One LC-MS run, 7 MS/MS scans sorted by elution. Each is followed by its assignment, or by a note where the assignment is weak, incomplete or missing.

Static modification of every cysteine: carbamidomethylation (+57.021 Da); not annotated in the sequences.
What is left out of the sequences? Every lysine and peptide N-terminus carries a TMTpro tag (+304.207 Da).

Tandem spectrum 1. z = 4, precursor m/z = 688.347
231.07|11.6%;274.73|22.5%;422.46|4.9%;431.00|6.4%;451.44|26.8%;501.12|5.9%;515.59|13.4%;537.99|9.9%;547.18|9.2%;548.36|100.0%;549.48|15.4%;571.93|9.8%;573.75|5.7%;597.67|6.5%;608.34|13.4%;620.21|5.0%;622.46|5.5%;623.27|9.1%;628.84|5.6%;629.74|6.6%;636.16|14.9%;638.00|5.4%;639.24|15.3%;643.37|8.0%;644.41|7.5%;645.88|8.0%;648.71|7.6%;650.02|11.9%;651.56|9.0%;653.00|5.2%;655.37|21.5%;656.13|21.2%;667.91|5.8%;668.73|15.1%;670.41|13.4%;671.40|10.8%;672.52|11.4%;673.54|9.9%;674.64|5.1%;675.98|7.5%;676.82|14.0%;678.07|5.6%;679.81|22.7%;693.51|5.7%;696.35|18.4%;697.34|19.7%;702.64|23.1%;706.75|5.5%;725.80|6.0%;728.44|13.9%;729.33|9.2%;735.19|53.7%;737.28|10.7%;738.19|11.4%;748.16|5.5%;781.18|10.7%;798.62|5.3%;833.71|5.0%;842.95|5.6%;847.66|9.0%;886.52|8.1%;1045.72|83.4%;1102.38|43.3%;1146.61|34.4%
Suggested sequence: RPTLAWLEDSSSCS(+79.97)DIPK
Confidence in the match: tentative, 60%
Also possible: RPTLAWLEDSSS(+79.97)CSDIPK (doubtful, 20%); RPTLAWLEDS(+79.97)SSCSDIPK (doubtful, 10%); RPTLAWLEDSS(+79.97)SCSDIPK (doubtful, 5%)
The site of the modification is ambiguous.
Annotated peaks (best match):
m/z 548.36: y_2
m/z 1045.72: b_15 2+
m/z 1102.38: b_16 2+
m/z 451.44: y_1
m/z 274.73: y_2 2+
m/z 549.48: y_2 M+1
m/z 639.24: y_8 2+
m/z 728.44: b_10-H2O 2+
m/z 515.59: b_6 2+
m/z 231.07: b_1 2+
m/z 737.28: b_10 2+
m/z 781.18: b_11 2+
m/z 571.93: b_7 2+
m/z 643.37: y_3-H2O
m/z 422.46: b_5 2+

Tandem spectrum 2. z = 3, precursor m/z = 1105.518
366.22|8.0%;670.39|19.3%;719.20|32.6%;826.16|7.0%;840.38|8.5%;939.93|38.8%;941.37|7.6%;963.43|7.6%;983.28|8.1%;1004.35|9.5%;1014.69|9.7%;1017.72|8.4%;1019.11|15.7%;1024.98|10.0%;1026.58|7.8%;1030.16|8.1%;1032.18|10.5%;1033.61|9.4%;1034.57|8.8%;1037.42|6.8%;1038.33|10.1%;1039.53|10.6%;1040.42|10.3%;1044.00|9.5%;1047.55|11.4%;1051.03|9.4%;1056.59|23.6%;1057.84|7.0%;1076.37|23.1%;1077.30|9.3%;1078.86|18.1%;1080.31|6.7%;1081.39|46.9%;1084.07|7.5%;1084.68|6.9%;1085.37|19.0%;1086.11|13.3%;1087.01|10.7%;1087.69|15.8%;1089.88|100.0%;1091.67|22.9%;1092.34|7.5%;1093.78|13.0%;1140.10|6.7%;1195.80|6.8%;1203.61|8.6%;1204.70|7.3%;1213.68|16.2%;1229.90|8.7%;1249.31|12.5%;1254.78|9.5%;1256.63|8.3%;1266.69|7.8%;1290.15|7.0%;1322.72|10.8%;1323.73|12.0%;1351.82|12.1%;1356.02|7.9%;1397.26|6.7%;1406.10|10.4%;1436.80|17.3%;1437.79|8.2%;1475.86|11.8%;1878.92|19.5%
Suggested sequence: CYDS(+79.97)PPSSPEM(+15.99)NIPSLNNQLPVDAIR
Confidence in the match: doubtful, 35%
Also possible: CYDSPPSS(+79.97)PEM(+15.99)NIPSLNNQLPVDAIR (doubtful, 20%); none of these (tentative, 45%)
The site of the modification is ambiguous.
Annotated peaks (best match):
m/z 939.93: b_13 2+
m/z 719.20: y_13 2+
m/z 1076.37: a_6
m/z 1878.92: b_13
m/z 670.39: y_6
m/z 1436.80: y_13
m/z 1019.11: y_18 2+
m/z 1322.72: b_21-H3PO4 2+ or y_12-NH3
m/z 1039.53: b_16-H3PO4 2+
m/z 1032.18: b_15 2+
m/z 1437.79: y_13 M+1
m/z 983.28: b_15-H3PO4 2+
m/z 1266.69: b_19 2+

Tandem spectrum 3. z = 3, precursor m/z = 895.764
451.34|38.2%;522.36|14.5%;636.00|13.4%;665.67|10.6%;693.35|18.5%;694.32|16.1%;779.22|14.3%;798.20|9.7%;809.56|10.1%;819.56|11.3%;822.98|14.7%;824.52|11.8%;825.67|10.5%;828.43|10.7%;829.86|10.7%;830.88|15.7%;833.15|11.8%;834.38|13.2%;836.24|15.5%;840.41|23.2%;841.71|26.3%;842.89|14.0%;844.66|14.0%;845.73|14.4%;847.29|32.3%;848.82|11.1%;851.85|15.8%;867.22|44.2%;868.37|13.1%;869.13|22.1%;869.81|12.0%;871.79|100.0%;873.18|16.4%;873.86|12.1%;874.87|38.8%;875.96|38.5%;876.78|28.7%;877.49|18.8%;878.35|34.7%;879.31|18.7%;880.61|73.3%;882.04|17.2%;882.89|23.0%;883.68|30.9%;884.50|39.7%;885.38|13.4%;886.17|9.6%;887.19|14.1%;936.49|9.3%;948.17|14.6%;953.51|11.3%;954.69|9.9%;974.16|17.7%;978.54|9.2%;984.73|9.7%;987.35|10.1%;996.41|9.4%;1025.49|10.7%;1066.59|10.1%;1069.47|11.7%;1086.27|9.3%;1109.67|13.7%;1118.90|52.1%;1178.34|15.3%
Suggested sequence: YFDS(+79.97)FGDLSSASAIM(+15.99)GNAK
Confidence in the match: doubtful, 30%
Also possible: YFDSFGDLSSAS(+79.97)AIM(+15.99)GNAK (doubtful, 30%); YFDSFGDLS(+79.97)SASAIM(+15.99)GNAK (doubtful, 20%); YFDSFGDLSS(+79.97)ASAIM(+15.99)GNAK (doubtful, 20%)
The site of the modification is ambiguous.
Annotated peaks (best match):
m/z 867.22: b_13 2+
m/z 874.87: b_14-H3PO4 2+
m/z 451.34: y_1
m/z 840.41: y_5
m/z 693.35: y_4
m/z 948.17: b_15-H3PO4 2+
m/z 522.36: y_2
m/z 1109.67: y_18 2+
m/z 953.51: y_6
m/z 1025.49: b_16 2+
m/z 936.49: y_6-NH3
m/z 978.54: y_16 2+

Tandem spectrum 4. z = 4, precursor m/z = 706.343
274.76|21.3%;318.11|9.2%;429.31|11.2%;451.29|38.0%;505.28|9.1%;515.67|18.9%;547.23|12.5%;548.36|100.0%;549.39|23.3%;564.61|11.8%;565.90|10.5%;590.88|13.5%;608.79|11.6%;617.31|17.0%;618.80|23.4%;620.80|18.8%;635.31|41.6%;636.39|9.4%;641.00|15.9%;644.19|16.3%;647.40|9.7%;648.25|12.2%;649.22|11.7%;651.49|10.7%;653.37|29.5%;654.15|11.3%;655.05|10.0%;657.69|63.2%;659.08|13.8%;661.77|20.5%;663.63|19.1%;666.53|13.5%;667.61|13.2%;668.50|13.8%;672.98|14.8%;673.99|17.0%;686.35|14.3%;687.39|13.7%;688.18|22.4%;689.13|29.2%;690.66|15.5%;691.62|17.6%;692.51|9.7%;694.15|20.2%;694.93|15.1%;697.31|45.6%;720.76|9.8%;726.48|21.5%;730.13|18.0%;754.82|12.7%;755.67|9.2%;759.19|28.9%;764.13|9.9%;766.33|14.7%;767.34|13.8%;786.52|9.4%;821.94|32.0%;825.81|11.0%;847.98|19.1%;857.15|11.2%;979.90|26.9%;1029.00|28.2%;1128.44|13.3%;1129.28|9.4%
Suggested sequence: AELGNS(+79.97)GDWSQIADEVMSPK
Confidence in the match: confident, 99%
Annotated peaks:
m/z 548.36: y_2
m/z 657.69: b_9 2+
m/z 635.31: y_3
m/z 451.29: y_1
m/z 821.94: b_12 2+
m/z 1029.00: b_16 2+
m/z 979.90: b_16-H3PO4 2+ or b_15 2+
m/z 549.39: y_2 M+1
m/z 847.98: y_12 2+
m/z 766.33: y_4
m/z 1128.44: b_8
m/z 754.82: y_11 2+
m/z 647.40: y_9 2+ or a_4
m/z 636.39: y_3 M+1
m/z 1129.28: b_8 M+1
m/z 505.28: b_2

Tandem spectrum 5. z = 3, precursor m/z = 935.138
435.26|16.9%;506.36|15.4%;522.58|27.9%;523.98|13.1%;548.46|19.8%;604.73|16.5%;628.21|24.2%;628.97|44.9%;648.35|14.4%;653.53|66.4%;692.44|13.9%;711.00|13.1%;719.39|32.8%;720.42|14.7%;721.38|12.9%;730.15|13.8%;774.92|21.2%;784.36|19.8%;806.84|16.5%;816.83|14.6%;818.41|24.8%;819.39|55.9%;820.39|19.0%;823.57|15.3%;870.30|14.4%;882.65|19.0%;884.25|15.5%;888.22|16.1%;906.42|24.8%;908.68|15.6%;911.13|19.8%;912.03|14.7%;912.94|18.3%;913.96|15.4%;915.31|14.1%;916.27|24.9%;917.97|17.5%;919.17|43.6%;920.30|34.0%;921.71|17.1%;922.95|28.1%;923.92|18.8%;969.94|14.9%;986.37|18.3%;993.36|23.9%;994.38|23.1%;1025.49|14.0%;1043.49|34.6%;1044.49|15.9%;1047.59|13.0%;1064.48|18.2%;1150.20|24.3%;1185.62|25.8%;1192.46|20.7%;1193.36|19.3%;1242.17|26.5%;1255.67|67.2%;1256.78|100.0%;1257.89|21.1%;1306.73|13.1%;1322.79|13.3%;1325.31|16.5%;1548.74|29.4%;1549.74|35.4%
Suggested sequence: AS(+79.97)YISSAQLDQPDPGAVAAAAIFR
Confidence in the match: leaning, 75%
Also possible: ASY(+79.97)ISSAQLDQPDPGAVAAAAIFR (doubtful, 20%)
The site of the modification is ambiguous.
Annotated peaks (best match):
m/z 1255.67: y_13
m/z 653.53: b_9 2+
m/z 819.39: b_4
m/z 1549.74: b_11 M+1
m/z 1043.49: y_11
m/z 719.39: y_7
m/z 1548.74: b_11
m/z 818.41: y_8
m/z 906.42: b_5
m/z 628.21: y_13 2+
m/z 1192.46: b_8
m/z 1193.36: b_8 M+1
m/z 820.39: b_4 M+1
m/z 1064.48: b_7
m/z 435.26: y_3
m/z 1044.49: y_11 M+1
m/z 506.36: y_4
m/z 823.57: b_12 2+
m/z 720.42: y_7 M+1
m/z 870.30: y_17 2+
m/z 648.35: y_6
m/z 692.44: y_14 2+

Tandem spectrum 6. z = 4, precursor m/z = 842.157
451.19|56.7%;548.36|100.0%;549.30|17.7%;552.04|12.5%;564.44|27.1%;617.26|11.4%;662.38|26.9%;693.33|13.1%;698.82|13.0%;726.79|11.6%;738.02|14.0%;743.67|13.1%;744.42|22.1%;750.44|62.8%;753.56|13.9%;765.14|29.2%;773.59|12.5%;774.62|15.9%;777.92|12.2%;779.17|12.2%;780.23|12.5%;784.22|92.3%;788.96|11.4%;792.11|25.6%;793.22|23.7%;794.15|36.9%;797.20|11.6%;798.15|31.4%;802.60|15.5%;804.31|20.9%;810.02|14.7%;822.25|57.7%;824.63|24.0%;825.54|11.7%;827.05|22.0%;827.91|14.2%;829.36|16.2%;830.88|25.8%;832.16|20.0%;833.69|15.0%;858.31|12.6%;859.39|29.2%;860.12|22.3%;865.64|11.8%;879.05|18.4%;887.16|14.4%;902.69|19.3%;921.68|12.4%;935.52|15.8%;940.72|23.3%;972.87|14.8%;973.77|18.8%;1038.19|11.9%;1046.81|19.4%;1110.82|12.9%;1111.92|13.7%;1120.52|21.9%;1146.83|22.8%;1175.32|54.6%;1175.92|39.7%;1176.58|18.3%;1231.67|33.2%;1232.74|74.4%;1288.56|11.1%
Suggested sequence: S(+79.97)PWSMDENLM(+15.99)HISYEAGILENPK
Confidence in the match: tentative, 50%
Also possible: SPWS(+79.97)MDENLM(+15.99)HISYEAGILENPK (doubtful, 20%); SPWSMDENLM(+15.99)HIS(+79.97)YEAGILENPK (doubtful, 15%); SPWSM(+15.99)DENLMHIS(+79.97)YEAGILENPK (doubtful, 10%)
The site of the modification is ambiguous.
Annotated peaks (best match):
m/z 548.36: y_2
m/z 451.19: y_1
m/z 1175.32: b_17 2+
m/z 1231.67: b_18 2+
m/z 662.38: y_3
m/z 1146.83: b_16 2+
m/z 744.42: b_4-H3PO4
m/z 1046.81: b_14 2+
m/z 549.30: y_2 M+1
m/z 921.68: b_12 2+

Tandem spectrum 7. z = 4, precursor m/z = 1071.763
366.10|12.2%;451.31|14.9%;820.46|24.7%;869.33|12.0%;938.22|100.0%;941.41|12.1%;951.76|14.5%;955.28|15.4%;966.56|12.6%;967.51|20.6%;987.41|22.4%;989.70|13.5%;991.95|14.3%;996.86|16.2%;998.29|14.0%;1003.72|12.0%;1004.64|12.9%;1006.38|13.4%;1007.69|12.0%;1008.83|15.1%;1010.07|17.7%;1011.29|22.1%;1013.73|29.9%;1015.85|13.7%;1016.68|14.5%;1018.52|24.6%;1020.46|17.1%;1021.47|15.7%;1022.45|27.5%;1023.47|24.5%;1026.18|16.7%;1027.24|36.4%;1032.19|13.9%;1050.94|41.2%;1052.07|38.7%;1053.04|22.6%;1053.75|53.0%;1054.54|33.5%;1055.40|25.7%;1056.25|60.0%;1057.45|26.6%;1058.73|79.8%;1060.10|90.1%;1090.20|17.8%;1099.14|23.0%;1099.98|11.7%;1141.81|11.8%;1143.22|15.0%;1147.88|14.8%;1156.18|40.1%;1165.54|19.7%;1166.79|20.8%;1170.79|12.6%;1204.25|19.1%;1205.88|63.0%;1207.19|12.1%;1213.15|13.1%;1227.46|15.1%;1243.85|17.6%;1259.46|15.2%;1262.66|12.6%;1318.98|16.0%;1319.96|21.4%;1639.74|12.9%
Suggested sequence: ELEQM(+15.99)DVSS(+79.97)EVNIVNPFALEPTTLDNEDSDTK
Confidence in the match: tentative, 45%
Also possible: ELEQM(+15.99)DVS(+79.97)SEVNIVNPFALEPTTLDNEDSDTK (tentative, 40%)
The site of the modification is ambiguous.
Annotated peaks (best match):
m/z 938.22: b_13 2+
m/z 1205.88: y_19 2+
m/z 1050.94: y_16 2+
m/z 1156.18: y_18 2+
m/z 820.46: y_12 2+
m/z 1099.14: y_17 2+
m/z 1166.79: b_17 2+
m/z 1165.54: b_7
m/z 1090.20: y_17-H2O 2+
m/z 1227.46: y_8
m/z 451.31: y_1
m/z 998.29: y_6
m/z 1639.74: y_12
m/z 869.33: y_5

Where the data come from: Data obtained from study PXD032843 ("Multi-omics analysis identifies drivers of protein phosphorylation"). Taxon: Mus musculus. Digestion protease: trypsin. Which fragmentation method? CID. Expect fragment mass errors of up to 0.5 m/z.